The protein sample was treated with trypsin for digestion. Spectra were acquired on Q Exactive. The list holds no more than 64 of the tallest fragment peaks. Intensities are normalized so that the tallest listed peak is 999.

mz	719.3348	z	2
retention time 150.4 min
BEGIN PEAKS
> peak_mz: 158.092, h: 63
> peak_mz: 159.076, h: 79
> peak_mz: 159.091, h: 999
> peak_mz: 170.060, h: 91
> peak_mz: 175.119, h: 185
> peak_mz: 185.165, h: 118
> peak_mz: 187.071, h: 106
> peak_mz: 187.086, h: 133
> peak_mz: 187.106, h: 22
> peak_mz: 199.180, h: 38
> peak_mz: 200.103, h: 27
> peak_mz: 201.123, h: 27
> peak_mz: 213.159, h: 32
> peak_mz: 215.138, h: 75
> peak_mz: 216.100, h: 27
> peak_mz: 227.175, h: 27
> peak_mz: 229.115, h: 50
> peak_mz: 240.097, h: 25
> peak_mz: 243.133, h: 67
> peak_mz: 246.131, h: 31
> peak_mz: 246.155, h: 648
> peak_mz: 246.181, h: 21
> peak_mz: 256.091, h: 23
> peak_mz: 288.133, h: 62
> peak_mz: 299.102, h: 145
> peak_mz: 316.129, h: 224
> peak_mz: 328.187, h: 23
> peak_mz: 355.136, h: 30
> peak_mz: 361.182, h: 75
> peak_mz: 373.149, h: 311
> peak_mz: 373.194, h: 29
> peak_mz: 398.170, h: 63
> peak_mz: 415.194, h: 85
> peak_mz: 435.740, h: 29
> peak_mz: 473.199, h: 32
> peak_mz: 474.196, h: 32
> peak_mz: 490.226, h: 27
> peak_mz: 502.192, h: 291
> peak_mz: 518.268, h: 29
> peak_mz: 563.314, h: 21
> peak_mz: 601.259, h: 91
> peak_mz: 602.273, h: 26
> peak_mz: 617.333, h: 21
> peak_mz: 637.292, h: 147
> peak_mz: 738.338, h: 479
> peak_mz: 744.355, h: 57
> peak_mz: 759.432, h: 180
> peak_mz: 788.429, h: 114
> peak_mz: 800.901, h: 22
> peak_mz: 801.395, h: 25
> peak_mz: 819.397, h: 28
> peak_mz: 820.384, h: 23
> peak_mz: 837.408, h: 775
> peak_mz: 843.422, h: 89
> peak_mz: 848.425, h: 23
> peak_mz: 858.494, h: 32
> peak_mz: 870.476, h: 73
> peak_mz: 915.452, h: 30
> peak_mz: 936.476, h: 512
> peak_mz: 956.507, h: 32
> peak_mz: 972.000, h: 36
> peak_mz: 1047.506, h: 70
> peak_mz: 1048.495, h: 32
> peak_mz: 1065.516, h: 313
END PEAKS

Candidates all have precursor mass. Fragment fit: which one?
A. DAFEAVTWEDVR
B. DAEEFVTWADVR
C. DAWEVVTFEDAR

C
Matched fragment ions of the b and y series: 2 for A, 2 for B and 13 for C.

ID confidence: very high
Fragment annotation: 175.12 y1 | 246.16 y2 | 361.18 y3 | 490.23 y4 | 637.29 y5 | 738.34 y6 | 837.41 y7 | 936.48 y8 | 1065.52 y9 | 187.07 b2 | 373.15 b3 | 502.19 b4 | 601.26 b5 | 158.09 y1-NH3 | 473.20 y4-NH3 | 819.40 y7-H2O | 820.38 y7-NH3 | 1047.51 y9-H2O | 1048.50 y9-NH3 | 355.14 b3-H2O | 159.08 a2 | 474.20 a4 | 201.12 int(VT) | 229.12 int(EV) | 288.13 int(WE-CO) | 316.13 int(WE) | 328.19 int(EVV) | 415.19 int(WEV) | 159.09 imm. W